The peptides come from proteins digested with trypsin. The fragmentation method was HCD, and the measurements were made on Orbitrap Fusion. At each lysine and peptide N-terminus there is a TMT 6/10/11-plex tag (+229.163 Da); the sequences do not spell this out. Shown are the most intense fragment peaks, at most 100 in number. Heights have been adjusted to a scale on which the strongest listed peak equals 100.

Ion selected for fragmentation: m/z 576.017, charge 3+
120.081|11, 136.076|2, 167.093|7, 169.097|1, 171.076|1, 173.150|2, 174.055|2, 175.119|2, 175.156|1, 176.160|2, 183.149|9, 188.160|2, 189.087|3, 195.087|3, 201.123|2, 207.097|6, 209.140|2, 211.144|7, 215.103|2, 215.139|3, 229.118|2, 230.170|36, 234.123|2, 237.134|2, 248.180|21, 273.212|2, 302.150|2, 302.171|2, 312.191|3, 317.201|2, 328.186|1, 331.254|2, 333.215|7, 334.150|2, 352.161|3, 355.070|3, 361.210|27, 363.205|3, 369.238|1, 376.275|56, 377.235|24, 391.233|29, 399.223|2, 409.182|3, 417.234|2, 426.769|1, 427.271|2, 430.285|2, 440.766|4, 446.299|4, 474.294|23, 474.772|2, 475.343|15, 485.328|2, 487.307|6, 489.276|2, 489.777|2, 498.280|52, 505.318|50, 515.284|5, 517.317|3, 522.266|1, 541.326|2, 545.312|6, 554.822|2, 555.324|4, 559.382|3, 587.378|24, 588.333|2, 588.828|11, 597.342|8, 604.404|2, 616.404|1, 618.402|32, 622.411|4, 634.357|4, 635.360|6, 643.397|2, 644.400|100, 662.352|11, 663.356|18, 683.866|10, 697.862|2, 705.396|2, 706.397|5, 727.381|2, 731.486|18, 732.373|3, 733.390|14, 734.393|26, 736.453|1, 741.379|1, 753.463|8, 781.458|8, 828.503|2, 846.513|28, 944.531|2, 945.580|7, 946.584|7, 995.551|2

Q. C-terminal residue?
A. K (lysine).

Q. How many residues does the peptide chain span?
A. Number of residues: 11.

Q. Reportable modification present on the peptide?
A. Negative.

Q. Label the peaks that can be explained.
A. 167.093: internal GH-CO | 195.087: internal GH | 201.123: internal DL-CO | 209.140: internal HV-CO | 215.103: internal VD | 229.118: internal DL | 230.170: intact tag | 237.134: internal HV | 328.186: internal VDL | 333.215: a1 | 352.161: internal HVD | 361.210: b1 | 376.275: y1 | 391.233: b5^2+ | 409.182: internal GHVD | 440.766: b6^2+ | 446.299: a2 | 474.294: b2 | 487.307: y2-H2O | 489.276: b7-H2O^2+ | 489.777: b7-H2O^2+ 13C | 498.280: b7^2+ | 505.318: y2 | 554.822: b8^2+ | 559.382: a3 | 587.378: b3 | 616.404: a4 | 618.402: y3 | 644.400: b4 | 731.486: y4 | 753.463: a5 | 781.458: b5 | 828.503: y5-H2O | 846.513: y5 | 945.580: y6 | 946.584: y6 13C | 995.551: b7

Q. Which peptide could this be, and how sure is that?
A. MLLGHVDLIEK (0.99)

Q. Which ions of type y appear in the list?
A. y1, y2, y3, y4, y5 and y6.